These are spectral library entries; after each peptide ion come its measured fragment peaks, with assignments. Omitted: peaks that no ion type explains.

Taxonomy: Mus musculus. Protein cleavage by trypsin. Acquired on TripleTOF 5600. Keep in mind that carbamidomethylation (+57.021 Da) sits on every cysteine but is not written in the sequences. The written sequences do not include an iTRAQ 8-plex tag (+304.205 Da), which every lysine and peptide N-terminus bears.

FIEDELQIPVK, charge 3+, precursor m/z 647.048
101.070 2 imm(Q)
102.053 2 imm(E)
169.133 17 int. PV-CO
197.128 7 int. PV
214.155 3 int. LQ-CO
227.067 4 int. ED-H2O
242.150 6 int. LQ
245.077 10 int. ED
324.220 8 y3^2
358.160 4 int. IED
424.282 10 a1
451.316 61 y1
452.279 54 b1
537.366 6 a2
550.384 20 y2
565.365 30 b2
629.426 3 y3-H2O
666.420 2 a3
694.403 24 b3
760.521 8 y4
809.433 70 b4
920.466 2 b5-H2O
938.476 100 b5
1023.562 5 a6
1051.560 29 b6
1151.620 4 a7
1179.611 31 b7
Chance of being right: 0.99

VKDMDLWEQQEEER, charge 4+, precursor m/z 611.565
101.070 4 imm(Q)
159.089 99 imm(W)
175.117 29 y1
241.080 14 int. EE-H2O
258.108 8 int. EQ
259.090 5 int. EE
287.132 7 y2-NH3
304.160 29 y2
376.280 7 a1
404.279 28 b1
415.193 9 y3-H2O
433.204 20 y3
541.827 6 b4^2
544.234 7 y4-H2O
562.245 36 y4
672.289 7 y5-H2O
673.285 22 y5-NH3
690.308 27 y5
794.403 11 int. KDMD
800.352 5 y6-H2O
801.329 37 y6-NH3
818.373 28 y6
836.575 9 b2
929.397 16 y7-H2O
947.409 43 y7
951.604 31 b3
1133.508 4 y8
1197.671 100 b5
1310.760 22 b6
1496.860 6 b7
Chance of being right: 0.99

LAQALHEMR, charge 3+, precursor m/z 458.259
158.090 12 y1-NH3
175.116 30 y1
200.103 9 int. AQ
239.114 12 int. HE-CO
267.108 24 int. HE
289.129 6 y2-NH3
306.157 41 y2
313.186 4 int. QAL
322.188 11 int. ALH
380.195 11 int. LHE
417.189 7 y3-H2O
418.174 5 y3-NH3
418.292 100 b1
435.202 38 y3
451.227 5 int. ALHE
461.343 6 a2
489.330 82 b2
555.235 10 y4-NH3
572.261 90 y4
589.400 4 a3
617.392 49 b3
660.435 7 a4
685.340 31 y5
688.430 16 b4
756.388 22 y6
867.406 7 y7-NH3
884.441 10 y7
955.484 10 y8
Chance of being right: 0.99